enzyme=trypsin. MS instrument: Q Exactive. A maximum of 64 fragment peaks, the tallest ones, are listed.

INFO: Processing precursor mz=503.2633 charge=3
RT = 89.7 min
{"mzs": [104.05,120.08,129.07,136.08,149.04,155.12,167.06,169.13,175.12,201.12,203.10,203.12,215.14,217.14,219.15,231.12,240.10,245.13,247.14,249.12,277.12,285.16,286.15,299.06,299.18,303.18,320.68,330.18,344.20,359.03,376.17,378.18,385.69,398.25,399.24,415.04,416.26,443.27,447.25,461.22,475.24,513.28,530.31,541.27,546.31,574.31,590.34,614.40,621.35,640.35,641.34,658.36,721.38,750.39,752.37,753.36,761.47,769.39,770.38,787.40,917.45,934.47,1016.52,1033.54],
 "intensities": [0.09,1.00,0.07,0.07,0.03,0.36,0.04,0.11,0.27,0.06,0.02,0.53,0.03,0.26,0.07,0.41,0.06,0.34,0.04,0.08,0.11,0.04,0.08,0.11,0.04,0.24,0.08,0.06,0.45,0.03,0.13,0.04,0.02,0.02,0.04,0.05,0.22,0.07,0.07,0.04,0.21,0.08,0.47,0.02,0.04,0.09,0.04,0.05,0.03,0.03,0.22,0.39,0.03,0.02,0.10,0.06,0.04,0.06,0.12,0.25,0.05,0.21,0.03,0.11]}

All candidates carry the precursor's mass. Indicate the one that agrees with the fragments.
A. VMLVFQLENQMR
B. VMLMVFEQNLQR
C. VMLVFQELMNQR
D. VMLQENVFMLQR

Answer: B, VMLMVFEQNLQR.

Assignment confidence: secure
Interpreted peaks: [(104.05, "M immonium"), (120.08, "F immonium"), (175.12, "y1"), (203.12, "a2"), (217.14, "internal ML-CO"), (219.15, "internal VF-CO"), (231.12, "b2"), (245.13, "internal ML"), (247.14, "internal VF"), (249.12, "internal FE-CO"), (277.12, "internal FE"), (286.15, "y2-NH3"), (303.18, "y2"), (344.20, "b3"), (376.17, "internal MLM"), (378.18, "internal MVF"), (385.69, "y6-NH3^2"), (399.24, "y3-NH3"), (416.26, "y3"), (447.25, "a4"), (475.24, "b4"), (513.28, "y4-NH3"), (530.31, "y4"), (546.31, "a5"), (574.31, "b5"), (641.34, "y5-NH3"), (658.36, "y5"), (721.38, "b6"), (769.39, "y6-H2O"), (770.38, "y6-NH3"), (787.40, "y6"), (917.45, "y7-NH3"), (934.47, "y7"), (1016.52, "y8-NH3"), (1033.54, "y8")]